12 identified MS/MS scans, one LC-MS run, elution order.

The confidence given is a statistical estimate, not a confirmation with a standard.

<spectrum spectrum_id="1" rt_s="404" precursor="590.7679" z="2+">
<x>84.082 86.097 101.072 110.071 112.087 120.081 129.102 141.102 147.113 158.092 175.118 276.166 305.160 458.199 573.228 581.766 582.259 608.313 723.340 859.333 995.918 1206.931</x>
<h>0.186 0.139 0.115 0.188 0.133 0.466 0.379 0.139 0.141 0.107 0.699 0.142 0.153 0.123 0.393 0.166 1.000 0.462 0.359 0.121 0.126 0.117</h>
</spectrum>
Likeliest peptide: REGDDQSAFR
Chance of being right: 0.90
Next best: none
Matched intensity: 71%; From protein: Uncharacterized protein (MXAN_1372, Q1DCJ4); Residues: 75-84; Stretches of unproven order: R1-D4, Q6-F9
Labelled peaks: imm. Q 101.072, imm. R-17 112.087, imm. F 120.081, y1-17 158.092, y1 175.118, y2-17 305.160, b4 458.199, b5 573.228, precursor-18^2 581.766, precursor-17^2 582.259, y5 608.313, y6 723.340

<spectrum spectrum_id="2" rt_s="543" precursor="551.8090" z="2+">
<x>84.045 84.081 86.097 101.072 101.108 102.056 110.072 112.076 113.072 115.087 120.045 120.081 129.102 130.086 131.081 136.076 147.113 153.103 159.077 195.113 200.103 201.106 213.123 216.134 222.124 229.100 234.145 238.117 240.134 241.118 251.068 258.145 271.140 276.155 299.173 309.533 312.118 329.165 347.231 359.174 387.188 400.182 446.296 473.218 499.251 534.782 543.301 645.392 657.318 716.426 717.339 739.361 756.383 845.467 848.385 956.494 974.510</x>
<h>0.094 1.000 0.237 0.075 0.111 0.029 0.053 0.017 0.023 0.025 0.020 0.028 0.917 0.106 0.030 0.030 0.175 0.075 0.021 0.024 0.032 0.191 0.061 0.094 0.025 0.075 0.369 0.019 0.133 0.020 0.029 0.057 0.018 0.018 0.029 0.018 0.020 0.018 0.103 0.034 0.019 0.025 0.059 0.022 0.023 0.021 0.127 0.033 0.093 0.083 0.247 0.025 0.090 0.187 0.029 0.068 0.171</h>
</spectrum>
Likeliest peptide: KEEAAQVLSK
Chance of being right: 0.99
Next best: none
Matched intensity: 80%; From protein: Uncharacterized protein (MXAN_3767, Q1D5X4); Residues: 215-224; Stretches of unproven order: A5-Q6
Labelled peaks: imm. E-18 84.045, imm. K-17 84.081, imm. L/I 86.097, imm. Q 101.072, a1 101.108, imm. E 102.056, y1-18 129.102, y1-17 130.086, y1 147.113, internal-AQ 200.103, y2-18 216.134, y2 234.145, b2-18 240.134, b2-17 241.118, b2 258.145, internal-AAQ 271.140, internal-AQV 299.173, b6^2 329.165, y3 347.231, b3 387.188, internal-EAAQ 400.182, y4 446.296, precursor-17^2 543.301, y6 645.392, b6 657.318, y7 716.426, b7-17 739.361, b7 756.383, y8 845.467, b9 956.494, y9 974.510

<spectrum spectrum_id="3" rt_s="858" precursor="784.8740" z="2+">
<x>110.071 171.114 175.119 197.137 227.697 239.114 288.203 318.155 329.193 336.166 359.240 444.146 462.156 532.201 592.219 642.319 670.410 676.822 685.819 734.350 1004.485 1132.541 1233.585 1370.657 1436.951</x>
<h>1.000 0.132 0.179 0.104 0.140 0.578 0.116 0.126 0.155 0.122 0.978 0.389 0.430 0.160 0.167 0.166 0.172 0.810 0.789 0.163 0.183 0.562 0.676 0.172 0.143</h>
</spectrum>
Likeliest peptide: TPHTGATNFPSEGPR
Chance of being right: 0.99
Next best: none
Matched intensity: 68%; From protein: Carboxypeptidase Q (MXAN_0100, Q1DG40); Residues: 220-234; Stretches of unproven order: G5-A6, T7-F9, P10-E12, G13-P14
Labelled peaks: imm. H 110.071, a2 171.114, y1 175.119, internal-HT 239.114, b3-18 318.155, y3 329.193, b3 336.166, y6 642.319, y13-18^2 676.822, y13^2 685.819, y14^2 734.350, y9 1004.485, y11 1132.541, y12 1233.585, y13 1370.657

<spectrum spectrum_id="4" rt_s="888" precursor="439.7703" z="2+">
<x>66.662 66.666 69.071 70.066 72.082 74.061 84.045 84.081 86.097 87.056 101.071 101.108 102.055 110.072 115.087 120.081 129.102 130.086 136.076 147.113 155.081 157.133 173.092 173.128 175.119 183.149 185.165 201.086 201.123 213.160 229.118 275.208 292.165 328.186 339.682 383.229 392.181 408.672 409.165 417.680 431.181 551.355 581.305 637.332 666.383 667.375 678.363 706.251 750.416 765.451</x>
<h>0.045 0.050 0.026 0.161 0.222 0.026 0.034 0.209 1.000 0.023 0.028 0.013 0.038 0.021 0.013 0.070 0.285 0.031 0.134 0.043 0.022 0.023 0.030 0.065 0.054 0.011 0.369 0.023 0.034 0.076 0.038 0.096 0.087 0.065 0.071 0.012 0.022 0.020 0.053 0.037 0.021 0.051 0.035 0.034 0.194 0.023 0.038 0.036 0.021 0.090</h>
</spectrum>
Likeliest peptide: IVDLYKK
Chance of being right: 0.99
Next best: none
Matched intensity: 73%; From protein: Tetratricopeptide repeat protein (MXAN_4870, Q1D2U5); Residues: 935-941; Stretches of unproven order: L4-Y5
Labelled peaks: imm. V 72.082, imm. K-17 84.081, imm. L/I 86.097, imm. K 101.108, y1-18 129.102, y1-17 130.086, imm. Y 136.076, y1 147.113, a2 185.165, internal-DL-28 201.123, b2 213.160, internal-DL 229.118, y2 275.208, internal-YK 292.165, b3 328.186, y6^2 383.229, internal-DLY 392.181, y4 551.355, y5 666.383, y6 765.451

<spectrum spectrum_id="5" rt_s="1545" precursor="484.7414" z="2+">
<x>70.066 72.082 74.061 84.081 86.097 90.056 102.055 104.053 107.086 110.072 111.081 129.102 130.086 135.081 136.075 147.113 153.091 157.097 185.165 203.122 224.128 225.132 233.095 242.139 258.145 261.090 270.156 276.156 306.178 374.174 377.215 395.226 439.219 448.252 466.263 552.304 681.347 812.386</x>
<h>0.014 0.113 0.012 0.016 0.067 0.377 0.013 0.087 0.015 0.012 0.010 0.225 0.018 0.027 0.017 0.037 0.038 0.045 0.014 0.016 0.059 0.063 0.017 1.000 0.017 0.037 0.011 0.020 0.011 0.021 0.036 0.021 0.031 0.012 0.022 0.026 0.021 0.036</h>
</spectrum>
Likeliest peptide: GVMEIYEK
Chance of being right: 0.99
Next best: none
Matched intensity: 31%; From protein: succinate dehydrogenase (sdhA, Q1D6J1); Residues: 341-348; Stretches of unproven order: G1-V2
Labelled peaks: imm. V 72.082, imm. K-17 84.081, imm. L/I 86.097, imm. E 102.055, imm. M 104.053, a2 129.102, y1-17 130.086, imm. Y 136.075, y1 147.113, b2 157.097, y2-18 258.145, y2 276.156, internal-MEI 374.174, y3 439.219, y4 552.304, y5 681.347, y6 812.386

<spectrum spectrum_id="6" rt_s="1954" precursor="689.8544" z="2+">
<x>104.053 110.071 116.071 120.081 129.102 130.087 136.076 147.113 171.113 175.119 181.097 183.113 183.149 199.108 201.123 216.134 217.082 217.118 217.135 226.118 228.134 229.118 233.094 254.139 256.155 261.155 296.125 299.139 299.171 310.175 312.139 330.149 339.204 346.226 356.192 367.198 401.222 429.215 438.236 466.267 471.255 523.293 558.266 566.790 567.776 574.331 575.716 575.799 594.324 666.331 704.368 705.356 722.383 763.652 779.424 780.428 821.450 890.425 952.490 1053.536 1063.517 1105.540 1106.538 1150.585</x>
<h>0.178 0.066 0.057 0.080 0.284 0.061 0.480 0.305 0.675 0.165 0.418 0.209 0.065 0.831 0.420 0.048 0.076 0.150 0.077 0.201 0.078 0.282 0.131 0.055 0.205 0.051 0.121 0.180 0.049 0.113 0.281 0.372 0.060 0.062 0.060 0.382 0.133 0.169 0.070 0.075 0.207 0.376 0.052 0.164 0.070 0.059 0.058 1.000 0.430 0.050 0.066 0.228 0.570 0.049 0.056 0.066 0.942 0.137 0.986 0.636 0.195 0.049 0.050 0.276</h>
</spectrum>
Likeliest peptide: LDPTMVQAGVGYK
Chance of being right: 0.99
Next best: none
Matched intensity: 78%; From protein: TonB-dependent receptor (MXAN_6547, Q1CY54); Residues: 239-251; Stretches of unproven order: L1-D2
Labelled peaks: imm. M 104.053, y1-18 129.102, y1-17 130.087, imm. Y 136.076, y1 147.113, internal-PT-28 171.113, internal-PT-18 181.097, internal-PT 199.108, a2 201.123, internal-VQ 228.134, b2 229.118, internal-TM 233.094, internal-VQA 299.171, y2 310.175, internal-PTM-18 312.139, internal-PTM 330.149, internal-VQAG 356.192, y3 367.198, internal-PTMV 429.215, y4 466.267, y5 523.293, b5 558.266, y11-18^2 566.790, y11^2 575.799, y6 594.324, y7-17 705.356, y7 722.383, y8 821.450, y9 952.490, y10 1053.536, y11 1150.585

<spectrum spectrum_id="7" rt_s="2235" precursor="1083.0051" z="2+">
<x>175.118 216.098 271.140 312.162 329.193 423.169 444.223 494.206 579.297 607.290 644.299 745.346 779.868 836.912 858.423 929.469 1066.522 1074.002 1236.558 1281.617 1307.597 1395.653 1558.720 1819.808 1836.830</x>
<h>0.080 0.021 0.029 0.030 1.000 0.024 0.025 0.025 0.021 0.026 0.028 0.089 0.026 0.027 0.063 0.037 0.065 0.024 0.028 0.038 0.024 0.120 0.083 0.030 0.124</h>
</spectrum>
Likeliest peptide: ASGMFLYNTNHALTAEDPGR
Chance of being right: 0.99
Next best: none
Matched intensity: 97%; From protein: Porin (MXAN_3553, Q1D6H7); Residues: 362-381; Stretches of unproven order: A1-G3, M4-F5, T9-N10, A15-E16, P18-G19
Labelled peaks: y1 175.118, b3 216.098, y3-17 312.162, y3 329.193, internal-SGMF 423.169, y4 444.223, b5 494.206, a6 579.297, b6 607.290, y6 644.299, y7 745.346, y14^2 779.868, y8 858.423, y9 929.469, y10 1066.522, precursor-18^2 1074.002, b11 1236.558, y12 1281.617, b12 1307.597, y13 1395.653, y14 1558.720, b17-17 1819.808, b17 1836.830

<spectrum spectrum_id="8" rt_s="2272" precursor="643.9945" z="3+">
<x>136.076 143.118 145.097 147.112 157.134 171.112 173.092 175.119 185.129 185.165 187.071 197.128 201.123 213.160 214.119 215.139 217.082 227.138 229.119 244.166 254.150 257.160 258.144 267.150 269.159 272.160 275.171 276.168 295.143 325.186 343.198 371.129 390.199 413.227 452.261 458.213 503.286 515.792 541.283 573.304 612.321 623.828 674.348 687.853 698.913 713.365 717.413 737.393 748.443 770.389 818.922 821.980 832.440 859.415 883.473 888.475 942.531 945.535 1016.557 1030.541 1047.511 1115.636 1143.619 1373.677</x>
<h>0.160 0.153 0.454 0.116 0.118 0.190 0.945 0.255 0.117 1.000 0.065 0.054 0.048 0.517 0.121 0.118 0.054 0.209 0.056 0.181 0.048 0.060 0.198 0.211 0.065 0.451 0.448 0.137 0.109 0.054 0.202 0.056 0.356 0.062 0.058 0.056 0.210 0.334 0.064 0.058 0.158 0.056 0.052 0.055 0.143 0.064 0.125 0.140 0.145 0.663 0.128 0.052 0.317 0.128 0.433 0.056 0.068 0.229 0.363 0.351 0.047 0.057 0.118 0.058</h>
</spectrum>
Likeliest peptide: VLASGEDDLFLGTAQHTR
Chance of being right: 0.99
Next best: none
Matched intensity: 39%; From protein: Tetratricopeptide repeat protein (MXAN_0945, Q1DDR7); Residues: 316-333; Stretches of unproven order: V1-L2, A3-E6
Labelled peaks: y1 175.119, a2 185.165, b2 213.160, internal-LAS-18 254.150, internal-LAS 272.160, y2 276.168, internal-LGTA 343.198, y3 413.227, y4 541.283, y5 612.321, y6 713.365, y7 770.389, y16^2 859.415, y8 883.473, y9 1030.541, b10 1047.511, y10 1143.619, y12 1373.677

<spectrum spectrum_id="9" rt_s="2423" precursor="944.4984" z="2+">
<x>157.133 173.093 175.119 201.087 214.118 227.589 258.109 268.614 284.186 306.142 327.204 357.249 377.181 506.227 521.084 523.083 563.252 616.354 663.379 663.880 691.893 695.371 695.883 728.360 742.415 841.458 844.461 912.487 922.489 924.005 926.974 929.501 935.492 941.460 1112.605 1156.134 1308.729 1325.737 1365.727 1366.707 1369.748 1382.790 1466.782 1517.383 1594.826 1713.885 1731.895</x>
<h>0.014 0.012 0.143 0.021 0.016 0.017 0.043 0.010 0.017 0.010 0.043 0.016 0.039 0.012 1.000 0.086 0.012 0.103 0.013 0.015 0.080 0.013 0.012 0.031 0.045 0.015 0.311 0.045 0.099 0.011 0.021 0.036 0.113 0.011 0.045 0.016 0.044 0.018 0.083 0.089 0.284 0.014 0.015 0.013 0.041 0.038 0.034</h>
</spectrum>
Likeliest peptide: AEGFTGPVTVALESPTRR
Chance of being right: 0.90
Next best: none
Matched intensity: 37%; From protein: Uncharacterized protein (MXAN_1372, Q1DCJ4); Residues: 186-203; Stretches of unproven order: A1-E2, P7-E13, S14-R17
Labelled peaks: a2 173.093, y1 175.119, b2 201.087, b3 258.109, b5 506.227, b6 563.252, y5 616.354, y12^2 663.379, y12^2 isotope 663.880, y13^2 691.893, y6-17 728.360, y14^2 742.415, y7-17 841.458, y16^2 844.461, y8-17 912.487, precursor-18^2 935.492, b10-18 941.460, y10-17 1112.605, y12-17 1308.729, y12 1325.737, y13 1382.790, y14-17 1466.782, b17 1713.885

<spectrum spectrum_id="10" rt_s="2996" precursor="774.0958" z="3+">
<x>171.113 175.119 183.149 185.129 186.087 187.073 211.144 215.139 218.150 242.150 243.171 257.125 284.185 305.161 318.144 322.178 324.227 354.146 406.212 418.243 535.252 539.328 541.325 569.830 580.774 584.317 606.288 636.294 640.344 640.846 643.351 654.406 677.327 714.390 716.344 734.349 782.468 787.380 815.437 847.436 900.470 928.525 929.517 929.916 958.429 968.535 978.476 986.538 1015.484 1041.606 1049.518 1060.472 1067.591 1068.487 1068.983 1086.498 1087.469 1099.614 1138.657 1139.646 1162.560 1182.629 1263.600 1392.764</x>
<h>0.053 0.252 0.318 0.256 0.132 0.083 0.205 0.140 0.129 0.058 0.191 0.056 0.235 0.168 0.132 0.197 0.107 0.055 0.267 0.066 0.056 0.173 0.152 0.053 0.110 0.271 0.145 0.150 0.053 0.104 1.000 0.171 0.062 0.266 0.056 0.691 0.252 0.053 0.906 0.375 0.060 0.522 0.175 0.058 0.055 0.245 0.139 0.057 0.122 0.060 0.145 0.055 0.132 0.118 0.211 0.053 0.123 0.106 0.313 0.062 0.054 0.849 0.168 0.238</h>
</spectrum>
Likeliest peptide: RVWVLQGEVDPIITAPQTAAR
Chance of being right: 0.99
Next best: none
Matched intensity: 55%; From protein: Phospholipase/carboxylesterase family protein (MXAN_5251, Q1D1S0); Residues: 181-201; Stretches of unproven order: R1-V4, G7-E8, P16-Q17, T18-A20
Labelled peaks: y1 175.119, internal-PI-28 183.149, internal-QG 186.087, internal-GE 187.073, internal-PI 211.144, internal-IT 215.139, internal-LQ 242.150, y6^2 322.178, internal-PII 324.227, y4 418.243, b4 541.325, y11^2 569.830, b11^2 640.344, y6 643.351, b5 654.406, y7 714.390, b6 782.468, y8 815.437, y9 928.525, b8 968.535, y10 1041.606, b9 1067.591, y11 1138.657, b10 1182.629, b12 1392.764

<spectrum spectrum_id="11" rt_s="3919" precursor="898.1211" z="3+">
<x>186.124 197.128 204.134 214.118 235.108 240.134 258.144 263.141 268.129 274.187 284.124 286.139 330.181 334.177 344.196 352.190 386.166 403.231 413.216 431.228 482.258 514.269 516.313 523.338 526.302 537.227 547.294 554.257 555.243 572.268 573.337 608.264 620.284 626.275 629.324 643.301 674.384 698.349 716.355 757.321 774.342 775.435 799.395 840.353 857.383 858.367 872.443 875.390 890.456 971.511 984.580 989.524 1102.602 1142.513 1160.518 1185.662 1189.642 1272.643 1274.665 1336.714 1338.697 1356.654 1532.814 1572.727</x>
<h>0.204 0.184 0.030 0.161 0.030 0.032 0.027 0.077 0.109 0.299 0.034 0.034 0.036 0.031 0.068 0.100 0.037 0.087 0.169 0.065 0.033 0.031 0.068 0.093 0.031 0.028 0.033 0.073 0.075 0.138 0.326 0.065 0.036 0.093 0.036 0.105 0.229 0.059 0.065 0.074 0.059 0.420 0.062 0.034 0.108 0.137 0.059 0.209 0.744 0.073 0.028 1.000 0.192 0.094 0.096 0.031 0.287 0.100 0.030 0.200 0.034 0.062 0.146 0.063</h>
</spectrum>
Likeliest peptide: NVGDSVAMTPSTPVFSIVDTTGLEVR
Chance of being right: 0.99
Next best: none
Matched intensity: 84%; From protein: Efflux transporter, RND family, MFP subunit (MXAN_2968, Q1D846); Residues: 197-222; Stretches of unproven order: N1-V2, G3-D4, S5-V6, P10-T12, P13-V14, V25-R26
Labelled peaks: a2 186.124, internal-PV 197.128, b2 214.118, internal-FS 235.108, internal-SVA-18 240.134, internal-SVA 258.144, internal-TPS-18 268.129, y2 274.187, internal-TPS 286.139, internal-VFS 334.177, internal-PVF 344.196, b4 386.166, y3 403.231, internal-PVFS 431.228, internal-PSTPV 482.258, y4 516.313, b6-18 554.257, b6-17 555.243, b6 572.268, y5 573.337, b7-17 626.275, internal-PSTPVF 629.324, b7 643.301, y6 674.384, b8-17 757.321, b8 774.342, y7 775.435, b9-18 857.383, b9-17 858.367, y8-18 872.443, b9 875.390, y8 890.456, y9-18 971.511, y9 989.524, y10 1102.602, b12-18 1142.513, b12 1160.518, y11 1189.642, y12 1336.714, b14 1356.654, y14 1532.814, b16-18 1572.727

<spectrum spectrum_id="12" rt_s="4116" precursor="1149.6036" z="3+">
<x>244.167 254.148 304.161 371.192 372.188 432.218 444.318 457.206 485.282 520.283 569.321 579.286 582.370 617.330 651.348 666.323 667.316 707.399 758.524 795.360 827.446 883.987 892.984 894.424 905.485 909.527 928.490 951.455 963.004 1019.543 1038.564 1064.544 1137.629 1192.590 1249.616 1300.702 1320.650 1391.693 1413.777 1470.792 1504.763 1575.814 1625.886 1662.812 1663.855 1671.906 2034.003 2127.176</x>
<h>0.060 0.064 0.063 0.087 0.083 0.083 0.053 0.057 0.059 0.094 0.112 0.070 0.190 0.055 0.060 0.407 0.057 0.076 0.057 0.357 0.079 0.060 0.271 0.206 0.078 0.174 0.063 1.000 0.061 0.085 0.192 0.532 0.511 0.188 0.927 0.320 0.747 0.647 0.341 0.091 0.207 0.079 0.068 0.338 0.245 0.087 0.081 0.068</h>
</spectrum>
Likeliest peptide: RIQALGGGGVEVYLGSNLSALAAGQLGVESFQER
Chance of being right: 0.99
Next best: none
Matched intensity: 88%; From protein: Outer membrane protein beta-barrel domain-containing protein (MXAN_4976, Q1D2J1); Residues: 186-219; Stretches of unproven order: R1-L5, G6-V10, S16-N17, E33-R34
Labelled peaks: y2 304.161, internal-LGSN 372.188, y3 432.218, b12^2 569.321, y4 579.286, b5 582.370, y5 666.323, b14^2 707.399, y6 795.360, b17-18^2 827.446, b18-18^2 883.987, b18^2 892.984, y7 894.424, b10 909.527, y8 951.455, b20-18^2 963.004, b21-18^2 1019.543, b11 1038.564, y9 1064.544, b12 1137.629, y10 1192.590, y11 1249.616, b13 1300.702, y12 1320.650, y13 1391.693, b14 1413.777, b15 1470.792, y14 1504.763, y15 1575.814, y16 1662.812, b17 1671.906, y20 2034.003, b22 2127.176

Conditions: This one is from Myxococcus xanthus DK 1622. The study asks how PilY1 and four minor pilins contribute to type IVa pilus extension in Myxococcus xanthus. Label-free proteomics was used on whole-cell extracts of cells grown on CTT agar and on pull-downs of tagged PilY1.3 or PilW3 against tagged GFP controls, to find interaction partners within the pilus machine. Experimental condition: strain: DK1622 derivative. Protein cleavage by trypsin. Spectra from Q Exactive.